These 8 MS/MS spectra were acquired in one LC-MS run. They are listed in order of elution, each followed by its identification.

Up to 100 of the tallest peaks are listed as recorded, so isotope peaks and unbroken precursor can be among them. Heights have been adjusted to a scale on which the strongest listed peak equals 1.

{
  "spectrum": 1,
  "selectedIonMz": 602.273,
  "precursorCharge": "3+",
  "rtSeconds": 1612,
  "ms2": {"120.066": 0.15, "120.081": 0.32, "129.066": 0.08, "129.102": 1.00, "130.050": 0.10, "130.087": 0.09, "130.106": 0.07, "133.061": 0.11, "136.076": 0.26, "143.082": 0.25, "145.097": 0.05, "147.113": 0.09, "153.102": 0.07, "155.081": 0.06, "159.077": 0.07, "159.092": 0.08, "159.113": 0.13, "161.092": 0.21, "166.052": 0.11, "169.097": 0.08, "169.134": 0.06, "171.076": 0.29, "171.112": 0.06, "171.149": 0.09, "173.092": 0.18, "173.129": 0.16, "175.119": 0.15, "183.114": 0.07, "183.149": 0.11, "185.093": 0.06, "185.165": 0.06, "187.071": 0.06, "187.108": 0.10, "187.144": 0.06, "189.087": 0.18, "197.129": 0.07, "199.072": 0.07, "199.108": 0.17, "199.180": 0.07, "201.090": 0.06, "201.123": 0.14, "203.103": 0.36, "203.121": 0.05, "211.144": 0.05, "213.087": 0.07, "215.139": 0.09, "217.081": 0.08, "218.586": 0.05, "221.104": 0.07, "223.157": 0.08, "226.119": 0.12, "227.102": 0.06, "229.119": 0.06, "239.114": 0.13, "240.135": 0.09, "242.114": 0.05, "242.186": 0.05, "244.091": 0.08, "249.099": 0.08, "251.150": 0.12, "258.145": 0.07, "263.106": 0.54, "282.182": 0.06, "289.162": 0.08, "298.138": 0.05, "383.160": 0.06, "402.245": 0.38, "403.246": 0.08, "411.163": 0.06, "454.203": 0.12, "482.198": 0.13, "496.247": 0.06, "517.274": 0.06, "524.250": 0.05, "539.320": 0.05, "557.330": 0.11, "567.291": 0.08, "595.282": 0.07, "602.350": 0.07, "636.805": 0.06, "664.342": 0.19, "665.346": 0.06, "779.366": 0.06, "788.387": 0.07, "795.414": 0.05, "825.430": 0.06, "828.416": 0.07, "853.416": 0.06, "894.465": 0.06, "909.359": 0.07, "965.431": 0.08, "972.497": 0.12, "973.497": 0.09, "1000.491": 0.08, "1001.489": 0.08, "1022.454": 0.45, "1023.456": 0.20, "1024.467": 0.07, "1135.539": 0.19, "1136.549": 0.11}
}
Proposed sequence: STAGDTHLGGEDFDNRL (confidence 0.99)
Monoisotopic mass: 1803.8024 Da; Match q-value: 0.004; Specificity: one end was not made by the enzyme
Explained peaks: {"402.245": "y3", "517.274": "y4", "664.342": "y5", "779.366": "y6", "965.431": "y8", "1022.454": "y9", "1135.539": "y10", "636.805": "y11²⁺", "189.087": "b2", "171.076": "b2-H2O", "242.114": "b3-H2O", "161.092": "a2", "244.091": "internal AGD", "411.163": "internal GDTH", "120.081": "F immonium", "403.246": "y3 M+1", "665.346": "y5 M+1", "1023.456": "y9 M+1", "1024.467": "y9 M+2", "1136.549": "y10 M+1"}

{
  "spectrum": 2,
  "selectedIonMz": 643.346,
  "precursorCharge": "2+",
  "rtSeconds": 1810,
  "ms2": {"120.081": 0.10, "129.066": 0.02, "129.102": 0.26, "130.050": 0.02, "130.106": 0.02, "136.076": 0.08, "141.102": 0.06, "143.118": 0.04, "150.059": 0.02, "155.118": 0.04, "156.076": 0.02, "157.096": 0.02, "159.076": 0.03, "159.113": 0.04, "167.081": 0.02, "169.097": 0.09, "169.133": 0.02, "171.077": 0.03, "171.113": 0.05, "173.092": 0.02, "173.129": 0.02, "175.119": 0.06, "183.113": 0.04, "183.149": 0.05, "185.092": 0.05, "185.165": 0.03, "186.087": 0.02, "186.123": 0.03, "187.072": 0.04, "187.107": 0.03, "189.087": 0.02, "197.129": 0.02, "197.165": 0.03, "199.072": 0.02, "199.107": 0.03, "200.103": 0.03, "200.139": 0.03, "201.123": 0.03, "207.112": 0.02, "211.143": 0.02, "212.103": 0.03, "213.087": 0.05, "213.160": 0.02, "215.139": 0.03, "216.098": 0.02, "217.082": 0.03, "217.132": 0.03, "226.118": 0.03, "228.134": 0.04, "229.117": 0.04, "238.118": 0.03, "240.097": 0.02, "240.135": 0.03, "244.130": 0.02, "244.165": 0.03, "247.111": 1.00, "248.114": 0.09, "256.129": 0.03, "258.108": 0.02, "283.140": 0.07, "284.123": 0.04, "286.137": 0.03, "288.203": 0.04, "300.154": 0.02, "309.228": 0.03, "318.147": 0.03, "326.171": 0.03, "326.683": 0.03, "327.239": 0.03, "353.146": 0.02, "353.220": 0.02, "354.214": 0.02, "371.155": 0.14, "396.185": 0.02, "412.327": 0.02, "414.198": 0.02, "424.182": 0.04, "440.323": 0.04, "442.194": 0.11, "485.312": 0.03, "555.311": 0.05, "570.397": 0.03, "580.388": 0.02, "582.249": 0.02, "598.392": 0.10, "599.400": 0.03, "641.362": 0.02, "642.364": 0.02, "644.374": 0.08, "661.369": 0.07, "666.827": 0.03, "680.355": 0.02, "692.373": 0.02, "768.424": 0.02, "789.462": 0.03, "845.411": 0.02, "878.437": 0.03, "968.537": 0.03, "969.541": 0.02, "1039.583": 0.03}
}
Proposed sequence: KVVISAPSADAPM (confidence 0.99)
Monoisotopic mass: 1284.6748 Da; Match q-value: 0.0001; Specificity: one end was not made by the enzyme
Explained peaks: {"150.059": "y1", "247.111": "y2", "318.147": "y3", "327.239": "b3", "440.323": "b4", "598.392": "b6", "968.537": "b10", "1039.583": "b11", "211.143": "b2-NH3", "309.228": "b3-H2O", "580.388": "b6-H2O", "412.327": "a4", "570.397": "a6", "238.118": "internal SAP-H2O", "256.129": "internal SAP", "258.108": "internal ADA", "284.123": "internal DAP", "371.155": "internal PSAD", "442.194": "internal PSADA", "248.114": "y2 M+1", "599.400": "b6 M+1", "969.541": "b10 M+1"}

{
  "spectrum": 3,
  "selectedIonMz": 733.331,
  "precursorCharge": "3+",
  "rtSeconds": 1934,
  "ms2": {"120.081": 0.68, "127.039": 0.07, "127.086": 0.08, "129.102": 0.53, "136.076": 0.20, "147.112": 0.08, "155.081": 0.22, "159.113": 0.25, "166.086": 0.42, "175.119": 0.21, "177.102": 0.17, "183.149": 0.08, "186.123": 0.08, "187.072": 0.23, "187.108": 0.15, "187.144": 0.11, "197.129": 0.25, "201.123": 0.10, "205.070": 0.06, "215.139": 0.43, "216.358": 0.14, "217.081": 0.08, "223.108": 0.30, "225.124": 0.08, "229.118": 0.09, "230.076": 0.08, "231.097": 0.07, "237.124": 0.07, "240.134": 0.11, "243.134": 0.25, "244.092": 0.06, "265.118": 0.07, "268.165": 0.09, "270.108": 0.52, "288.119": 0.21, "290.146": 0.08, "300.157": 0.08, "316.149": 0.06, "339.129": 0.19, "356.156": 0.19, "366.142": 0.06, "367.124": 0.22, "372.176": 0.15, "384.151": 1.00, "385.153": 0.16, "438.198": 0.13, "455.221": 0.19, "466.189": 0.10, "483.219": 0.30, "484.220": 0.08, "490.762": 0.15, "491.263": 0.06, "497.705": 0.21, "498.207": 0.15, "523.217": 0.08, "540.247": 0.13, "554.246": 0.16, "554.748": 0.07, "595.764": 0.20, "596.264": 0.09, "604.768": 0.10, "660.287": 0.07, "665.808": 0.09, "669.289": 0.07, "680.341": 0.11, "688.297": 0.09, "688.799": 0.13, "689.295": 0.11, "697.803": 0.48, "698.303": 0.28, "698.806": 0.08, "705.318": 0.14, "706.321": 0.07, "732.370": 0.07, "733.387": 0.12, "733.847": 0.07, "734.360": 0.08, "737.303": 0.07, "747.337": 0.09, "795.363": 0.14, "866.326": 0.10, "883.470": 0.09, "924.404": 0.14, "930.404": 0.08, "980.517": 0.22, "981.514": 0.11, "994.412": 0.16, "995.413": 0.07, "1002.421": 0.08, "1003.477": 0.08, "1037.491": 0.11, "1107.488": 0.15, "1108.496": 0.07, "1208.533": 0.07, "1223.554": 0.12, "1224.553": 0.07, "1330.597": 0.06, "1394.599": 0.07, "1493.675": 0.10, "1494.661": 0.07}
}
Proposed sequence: SVEM(ox)HHEQLTEGVPGDNVGF (confidence 0.98)
Monoisotopic mass: 2196.9746 Da; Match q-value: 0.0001; Specificity: one end was not made by the enzyme
Explained peaks: {"166.086": "y1", "223.108": "y2", "705.318": "y7", "187.108": "b2", "316.149": "b3", "737.303": "b6", "994.412": "b8", "497.705": "b8²⁺", "1107.488": "b9", "554.246": "b9²⁺", "1208.533": "b10", "604.768": "b10²⁺", "669.289": "b11²⁺", "1394.599": "b12", "697.803": "b12²⁺", "1493.675": "b13", "747.337": "b13²⁺", "688.297": "y7-NH3", "595.764": "b10-H2O²⁺", "660.287": "b11-H2O²⁺", "1330.597": "b12-CH4SO", "688.799": "b12-H2O²⁺", "930.404": "b17-NH3²⁺", "159.113": "a2", "270.108": "internal PGD", "288.119": "internal TEG", "384.151": "internal PGDN", "483.219": "internal PGDNV", "120.081": "F immonium", "385.153": "internal PGDN M+1", "484.220": "internal PGDNV M+1", "498.207": "b8²⁺ M+1", "554.748": "b9²⁺ M+1", "596.264": "b10-H2O²⁺ M+1", "689.295": "b12-H2O²⁺ M+1", "698.303": "b12²⁺ M+1", "698.806": "b12²⁺ M+2", "706.321": "y7 M+1", "995.413": "b8 M+1", "1108.496": "b9 M+1"}

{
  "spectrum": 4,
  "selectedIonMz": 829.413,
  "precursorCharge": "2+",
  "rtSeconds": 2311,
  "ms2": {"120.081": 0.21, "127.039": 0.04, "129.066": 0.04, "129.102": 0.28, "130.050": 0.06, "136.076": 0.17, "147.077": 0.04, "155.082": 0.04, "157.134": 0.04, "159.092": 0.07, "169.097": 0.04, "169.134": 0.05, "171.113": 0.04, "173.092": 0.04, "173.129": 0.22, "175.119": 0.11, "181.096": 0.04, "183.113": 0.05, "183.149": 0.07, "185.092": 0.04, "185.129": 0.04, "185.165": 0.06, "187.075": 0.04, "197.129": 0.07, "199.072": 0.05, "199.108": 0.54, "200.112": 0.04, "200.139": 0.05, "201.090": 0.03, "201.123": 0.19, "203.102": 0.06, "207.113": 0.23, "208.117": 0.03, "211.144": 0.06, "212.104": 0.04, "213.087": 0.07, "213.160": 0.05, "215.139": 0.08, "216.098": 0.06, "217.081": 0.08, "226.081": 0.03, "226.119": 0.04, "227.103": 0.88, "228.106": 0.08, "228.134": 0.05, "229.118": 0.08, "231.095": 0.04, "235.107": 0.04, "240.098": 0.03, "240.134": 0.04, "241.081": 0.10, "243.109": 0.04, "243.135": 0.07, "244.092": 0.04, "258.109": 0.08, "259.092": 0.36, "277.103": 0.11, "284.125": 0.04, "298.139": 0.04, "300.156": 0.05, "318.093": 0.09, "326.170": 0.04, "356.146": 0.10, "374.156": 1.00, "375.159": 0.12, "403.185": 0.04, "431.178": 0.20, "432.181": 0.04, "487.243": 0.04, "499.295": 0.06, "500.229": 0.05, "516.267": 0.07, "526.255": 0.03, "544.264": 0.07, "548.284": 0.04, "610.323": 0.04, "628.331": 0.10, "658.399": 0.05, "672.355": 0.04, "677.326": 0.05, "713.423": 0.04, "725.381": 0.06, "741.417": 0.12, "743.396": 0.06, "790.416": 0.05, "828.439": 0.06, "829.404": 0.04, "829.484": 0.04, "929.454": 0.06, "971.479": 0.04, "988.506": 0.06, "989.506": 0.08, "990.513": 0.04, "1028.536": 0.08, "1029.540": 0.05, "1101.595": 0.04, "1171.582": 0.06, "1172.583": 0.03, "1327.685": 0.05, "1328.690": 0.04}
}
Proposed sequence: ISDDIKAGEIEIPEE (confidence 0.99)
Monoisotopic mass: 1656.8094 Da; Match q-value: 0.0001; From protein: 60S ribosomal protein L12 (AA0117_g1226, A0A177DYG5); Specificity: one end was not made by the enzyme
Explained peaks: {"277.103": "y2", "374.156": "y3", "487.243": "y4", "201.123": "b2", "431.178": "b4", "544.264": "b5", "672.355": "b6", "743.396": "b7", "929.454": "b9", "1171.582": "b11", "130.050": "y1-H2O", "259.092": "y2-H2O", "356.146": "y3-H2O", "183.113": "b2-H2O", "298.139": "b3-H2O", "526.255": "b5-H2O", "725.381": "b7-H2O", "173.129": "a2", "403.185": "a4", "516.267": "a5", "240.098": "internal AGE-H2O", "258.109": "internal AGE", "300.156": "internal GEI", "318.093": "internal SDD", "375.159": "y3 M+1", "432.181": "b4 M+1", "1172.583": "b11 M+1"}

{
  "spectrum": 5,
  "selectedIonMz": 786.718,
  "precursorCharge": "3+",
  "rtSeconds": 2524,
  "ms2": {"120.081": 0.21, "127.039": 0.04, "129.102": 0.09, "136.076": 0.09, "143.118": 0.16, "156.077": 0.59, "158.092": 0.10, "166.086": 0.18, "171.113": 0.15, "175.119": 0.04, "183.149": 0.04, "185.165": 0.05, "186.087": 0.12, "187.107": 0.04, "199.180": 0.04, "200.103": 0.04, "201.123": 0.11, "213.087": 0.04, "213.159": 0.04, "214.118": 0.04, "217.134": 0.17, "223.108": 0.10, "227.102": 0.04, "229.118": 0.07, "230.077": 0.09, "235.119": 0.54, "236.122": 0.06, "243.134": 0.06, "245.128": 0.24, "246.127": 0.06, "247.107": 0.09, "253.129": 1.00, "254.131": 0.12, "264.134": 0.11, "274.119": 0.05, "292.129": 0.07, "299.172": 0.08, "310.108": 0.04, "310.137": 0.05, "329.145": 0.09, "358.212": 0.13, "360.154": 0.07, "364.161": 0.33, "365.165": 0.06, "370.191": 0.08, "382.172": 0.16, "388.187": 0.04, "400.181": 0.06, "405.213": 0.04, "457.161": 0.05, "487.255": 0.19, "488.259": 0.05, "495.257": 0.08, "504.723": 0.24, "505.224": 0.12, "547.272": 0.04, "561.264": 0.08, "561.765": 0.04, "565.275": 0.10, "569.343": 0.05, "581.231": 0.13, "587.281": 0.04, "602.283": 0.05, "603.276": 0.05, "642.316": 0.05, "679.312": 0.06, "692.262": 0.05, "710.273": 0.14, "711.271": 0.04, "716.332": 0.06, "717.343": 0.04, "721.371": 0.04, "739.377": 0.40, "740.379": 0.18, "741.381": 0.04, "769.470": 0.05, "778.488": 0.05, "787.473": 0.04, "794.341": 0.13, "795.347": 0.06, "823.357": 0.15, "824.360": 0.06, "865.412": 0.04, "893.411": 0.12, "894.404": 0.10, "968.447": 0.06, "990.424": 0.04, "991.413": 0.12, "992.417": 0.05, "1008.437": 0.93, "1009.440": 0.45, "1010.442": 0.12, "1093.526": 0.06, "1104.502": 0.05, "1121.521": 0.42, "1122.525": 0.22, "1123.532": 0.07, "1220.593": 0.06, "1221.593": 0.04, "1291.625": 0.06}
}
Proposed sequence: NAIEHNDVDIVAVNDPFIEPH (confidence 0.99)
Monoisotopic mass: 2357.1288 Da; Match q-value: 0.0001; Specificity: one end was not made by the enzyme
Explained peaks: {"156.077": "y1", "253.129": "y2", "382.172": "y3", "495.257": "y4", "739.377": "y6", "370.191": "y6²⁺", "968.447": "y8", "186.087": "b2", "299.172": "b3", "565.275": "b5", "679.312": "b6", "794.341": "b7", "893.411": "b8", "1008.437": "b9", "504.723": "b9²⁺", "1121.521": "b10", "561.264": "b10²⁺", "1220.593": "b11", "1291.625": "b12", "235.119": "y2-H2O", "364.161": "y3-H2O", "721.371": "y6-H2O", "990.424": "b9-H2O", "991.413": "b9-NH3", "1104.502": "b10-NH3", "602.283": "b11-NH3²⁺", "1093.526": "b20-NH3²⁺", "158.092": "a2", "865.412": "a8", "143.118": "internal VA-CO", "171.113": "internal VA", "185.165": "internal IV-CO", "201.123": "internal DI-CO", "213.087": "internal DP", "213.159": "internal IV", "214.118": "internal VN", "217.134": "internal PF-CO", "227.102": "internal EP", "229.118": "internal DI", "230.077": "internal ND", "243.134": "internal IE", "245.128": "internal PF", "329.145": "internal NDV", "358.212": "internal PFI", "360.154": "internal DPF", "400.181": "internal AVND", "487.255": "internal PFIE", "120.081": "F immonium", "236.122": "y2-H2O M+1", "254.131": "y2 M+1", "365.165": "y3-H2O M+1", "488.259": "internal PFIE M+1", "505.224": "b9²⁺ M+1", "561.765": "b10²⁺ M+1", "740.379": "y6 M+1", "741.381": "y6 M+2", "795.347": "b7 M+1", "992.417": "b9-NH3 M+1", "1009.440": "b9 M+1", "1010.442": "b9 M+2", "1122.525": "b10 M+1", "1123.532": "b10 M+2", "1221.593": "b11 M+1"}

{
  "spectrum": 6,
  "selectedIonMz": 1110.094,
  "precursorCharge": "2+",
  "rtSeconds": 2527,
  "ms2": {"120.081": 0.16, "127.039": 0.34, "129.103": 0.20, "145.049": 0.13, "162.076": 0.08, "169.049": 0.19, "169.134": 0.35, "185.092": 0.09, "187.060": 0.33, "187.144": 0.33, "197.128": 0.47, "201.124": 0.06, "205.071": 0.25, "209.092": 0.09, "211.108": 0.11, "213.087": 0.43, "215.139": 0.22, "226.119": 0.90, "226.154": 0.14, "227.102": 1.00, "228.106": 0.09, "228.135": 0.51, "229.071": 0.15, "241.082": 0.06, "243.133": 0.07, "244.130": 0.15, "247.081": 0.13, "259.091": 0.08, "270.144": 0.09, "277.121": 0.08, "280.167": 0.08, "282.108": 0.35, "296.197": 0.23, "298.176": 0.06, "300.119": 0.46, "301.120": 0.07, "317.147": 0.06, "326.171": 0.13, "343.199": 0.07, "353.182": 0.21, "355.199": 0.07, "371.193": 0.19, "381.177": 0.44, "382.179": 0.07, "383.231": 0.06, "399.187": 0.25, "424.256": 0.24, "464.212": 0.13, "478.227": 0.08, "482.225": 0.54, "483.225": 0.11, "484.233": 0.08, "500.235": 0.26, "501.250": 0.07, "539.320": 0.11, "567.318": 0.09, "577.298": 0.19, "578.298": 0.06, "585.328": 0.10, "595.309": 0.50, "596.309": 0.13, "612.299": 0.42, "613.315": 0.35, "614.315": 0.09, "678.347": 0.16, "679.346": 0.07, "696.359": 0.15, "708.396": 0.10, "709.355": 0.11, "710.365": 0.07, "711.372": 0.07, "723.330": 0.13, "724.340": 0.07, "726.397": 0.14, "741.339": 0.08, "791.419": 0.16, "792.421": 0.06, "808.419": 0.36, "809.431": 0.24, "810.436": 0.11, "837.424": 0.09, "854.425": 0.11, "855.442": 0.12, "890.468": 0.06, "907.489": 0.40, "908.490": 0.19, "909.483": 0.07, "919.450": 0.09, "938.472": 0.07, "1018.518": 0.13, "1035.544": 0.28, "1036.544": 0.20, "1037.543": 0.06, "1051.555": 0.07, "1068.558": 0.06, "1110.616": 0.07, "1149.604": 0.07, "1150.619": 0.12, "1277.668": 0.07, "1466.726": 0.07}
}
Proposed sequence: TLPDSVTIIEPKEEQPVVQP (confidence 0.90)
Monoisotopic mass: 2218.1733 Da; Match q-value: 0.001; From protein: 40S ribosomal protein S3 (AA0117_g7188, A0A177DVM2); Specificity: one end was not made by the enzyme
Explained peaks: {"244.130": "y2", "343.199": "y3", "539.320": "y5", "1150.619": "y10", "215.139": "b2", "613.315": "b6", "226.119": "y2-H2O", "227.102": "y2-NH3", "326.171": "y3-NH3", "424.256": "y4-H2O", "1035.544": "y9-H2O", "197.128": "b2-H2O", "595.309": "b6-H2O", "696.359": "b7-H2O", "1051.555": "b10-H2O", "187.144": "a2", "585.328": "a6", "282.108": "internal PDS-H2O", "296.197": "internal PVV", "300.119": "internal PDS", "355.199": "internal EPK", "399.187": "internal PDSV", "500.235": "internal PDSVT", "612.299": "internal PKEEQ", "709.355": "internal PKEEQP", "228.106": "y2-NH3 M+1", "301.120": "internal PDS M+1", "596.309": "b6-H2O M+1", "614.315": "b6 M+1", "710.365": "internal PKEEQP M+1", "1036.544": "y9-H2O M+1", "1037.543": "y9-H2O M+2"}

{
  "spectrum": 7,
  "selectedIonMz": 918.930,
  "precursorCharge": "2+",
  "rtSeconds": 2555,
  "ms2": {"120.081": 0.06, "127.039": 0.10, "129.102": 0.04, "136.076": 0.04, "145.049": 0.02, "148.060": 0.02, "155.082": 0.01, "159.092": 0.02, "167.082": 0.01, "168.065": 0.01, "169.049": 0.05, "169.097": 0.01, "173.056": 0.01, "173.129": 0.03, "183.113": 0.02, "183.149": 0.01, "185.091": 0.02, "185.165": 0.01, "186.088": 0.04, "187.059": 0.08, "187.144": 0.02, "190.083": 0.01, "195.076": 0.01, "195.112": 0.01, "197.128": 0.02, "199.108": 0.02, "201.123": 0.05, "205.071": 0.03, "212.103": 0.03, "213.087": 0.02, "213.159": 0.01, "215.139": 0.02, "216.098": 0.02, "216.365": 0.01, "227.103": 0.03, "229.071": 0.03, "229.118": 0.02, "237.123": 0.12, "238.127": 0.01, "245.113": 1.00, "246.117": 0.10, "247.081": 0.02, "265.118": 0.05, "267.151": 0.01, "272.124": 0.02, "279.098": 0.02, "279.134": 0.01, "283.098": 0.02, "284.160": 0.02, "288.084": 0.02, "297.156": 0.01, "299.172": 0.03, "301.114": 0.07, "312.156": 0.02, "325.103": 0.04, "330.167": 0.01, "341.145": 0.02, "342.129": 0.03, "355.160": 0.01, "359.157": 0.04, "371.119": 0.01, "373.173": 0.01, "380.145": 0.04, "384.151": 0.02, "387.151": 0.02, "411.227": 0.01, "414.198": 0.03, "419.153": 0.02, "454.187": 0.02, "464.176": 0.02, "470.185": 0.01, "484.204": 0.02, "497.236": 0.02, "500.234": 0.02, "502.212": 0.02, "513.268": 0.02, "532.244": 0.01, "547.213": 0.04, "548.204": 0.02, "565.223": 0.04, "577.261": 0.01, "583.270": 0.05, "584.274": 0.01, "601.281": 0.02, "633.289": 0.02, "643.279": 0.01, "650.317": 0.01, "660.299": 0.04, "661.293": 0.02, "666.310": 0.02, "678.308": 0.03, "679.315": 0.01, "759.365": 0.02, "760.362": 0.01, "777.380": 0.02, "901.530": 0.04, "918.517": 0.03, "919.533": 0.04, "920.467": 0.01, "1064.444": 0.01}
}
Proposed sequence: TYDGQIVGDDLTVTNPE (confidence 0.99)
Monoisotopic mass: 1835.8425 Da; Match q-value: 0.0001; From protein: Enolase (ENO, Q9HDT3); Specificity: one end was not made by the enzyme
Explained peaks: {"148.060": "y1", "245.113": "y2", "359.157": "y3", "265.118": "b2", "380.145": "b3", "565.223": "b5", "678.308": "b6", "777.380": "b7", "1064.444": "b10", "227.103": "y2-H2O", "341.145": "y3-H2O", "342.129": "y3-NH3", "419.153": "b4-H2O", "547.213": "b5-H2O", "548.204": "b5-NH3", "660.299": "b6-H2O", "759.365": "b7-H2O", "237.123": "a2", "650.317": "a6", "173.056": "internal DG", "173.129": "internal TV-CO", "183.113": "internal TV-H2O", "185.165": "internal IV-CO", "186.088": "internal GQ", "187.144": "internal LT-CO", "197.128": "internal LT-H2O", "201.123": "internal TV", "212.103": "internal NP", "213.159": "internal IV", "215.139": "internal LT", "216.098": "internal TN", "229.118": "internal DL", "272.124": "internal VGD", "279.098": "internal YD", "288.084": "internal GDD", "299.172": "internal GQI", "301.114": "internal DGQ", "312.156": "internal DLT-H2O", "330.167": "internal DLT", "387.151": "internal VGDD", "414.198": "internal DGQI", "464.176": "internal YDGQ", "136.076": "Y immonium", "238.127": "a2 M+1", "246.117": "y2 M+1", "679.315": "b6 M+1", "760.362": "b7-H2O M+1"}

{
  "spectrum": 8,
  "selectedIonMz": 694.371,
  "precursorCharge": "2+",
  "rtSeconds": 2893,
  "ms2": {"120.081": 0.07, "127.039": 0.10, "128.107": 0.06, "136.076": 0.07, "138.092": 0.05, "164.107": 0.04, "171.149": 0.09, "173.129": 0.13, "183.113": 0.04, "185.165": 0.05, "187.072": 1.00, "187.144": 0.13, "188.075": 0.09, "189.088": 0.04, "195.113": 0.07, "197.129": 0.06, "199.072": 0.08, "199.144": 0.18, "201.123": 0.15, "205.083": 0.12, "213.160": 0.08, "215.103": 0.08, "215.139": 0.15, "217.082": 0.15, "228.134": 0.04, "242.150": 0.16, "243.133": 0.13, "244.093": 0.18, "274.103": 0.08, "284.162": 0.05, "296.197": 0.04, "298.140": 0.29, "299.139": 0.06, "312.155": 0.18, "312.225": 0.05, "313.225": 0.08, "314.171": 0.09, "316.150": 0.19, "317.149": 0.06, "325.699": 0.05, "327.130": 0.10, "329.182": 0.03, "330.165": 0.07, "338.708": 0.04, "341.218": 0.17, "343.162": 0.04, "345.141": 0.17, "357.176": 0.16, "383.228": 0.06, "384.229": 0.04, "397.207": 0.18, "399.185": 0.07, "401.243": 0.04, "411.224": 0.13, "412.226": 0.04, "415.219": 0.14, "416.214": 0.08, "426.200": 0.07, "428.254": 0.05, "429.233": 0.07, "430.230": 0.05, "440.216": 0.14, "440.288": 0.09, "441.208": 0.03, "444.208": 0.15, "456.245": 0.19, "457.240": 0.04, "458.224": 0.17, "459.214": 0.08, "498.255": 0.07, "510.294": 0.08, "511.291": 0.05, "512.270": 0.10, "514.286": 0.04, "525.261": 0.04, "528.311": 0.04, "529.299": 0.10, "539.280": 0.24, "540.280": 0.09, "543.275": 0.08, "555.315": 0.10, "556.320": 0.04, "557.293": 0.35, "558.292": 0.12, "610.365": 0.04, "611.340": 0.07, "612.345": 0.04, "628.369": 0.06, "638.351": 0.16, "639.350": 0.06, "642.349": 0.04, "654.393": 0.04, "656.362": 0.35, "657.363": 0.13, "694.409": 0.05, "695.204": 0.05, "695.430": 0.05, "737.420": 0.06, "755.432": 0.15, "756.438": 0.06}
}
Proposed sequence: VTDGALVVVDTIEG (confidence 0.99)
Monoisotopic mass: 1386.7242 Da; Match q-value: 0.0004; Specificity: one end was not made by the enzyme
Explained peaks: {"205.083": "y2", "201.123": "b2", "316.150": "b3", "444.208": "b5", "557.293": "b6", "656.362": "b7", "755.432": "b8", "187.072": "y2-H2O", "183.113": "b2-H2O", "298.140": "b3-H2O", "426.200": "b5-H2O", "539.280": "b6-H2O", "638.351": "b7-H2O", "737.420": "b8-H2O", "173.129": "a2", "416.214": "a5", "529.299": "a6", "628.369": "a7", "242.150": "internal GAL", "244.093": "internal DGA", "274.103": "internal TDG", "312.155": "internal DTI-H2O", "314.171": "internal VVD", "330.165": "internal DTI", "341.218": "internal GALV", "345.141": "internal TDGA", "357.176": "internal DGAL", "415.219": "internal VVDT", "429.233": "internal VDTI", "188.075": "y2-H2O M+1", "540.280": "b6-H2O M+1", "558.292": "b6 M+1", "639.350": "b7-H2O M+1", "657.363": "b7 M+1", "756.438": "b8 M+1"}

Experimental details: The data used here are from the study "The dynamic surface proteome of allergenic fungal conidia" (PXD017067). Live conidia washed in ammonium bicarbonate, shaved with trypsin for 5 min, filtered and dried; secreted proteins purified by C4 SPE and digested. Nano-RSLC C18 reversed-phase, Q Exactive Plus/HF, positive mode, Top10 DDA with HCD. Recorded for this sample: organism: Alternaria alternata; material: resting conidia. Protein cleavage by trypsin.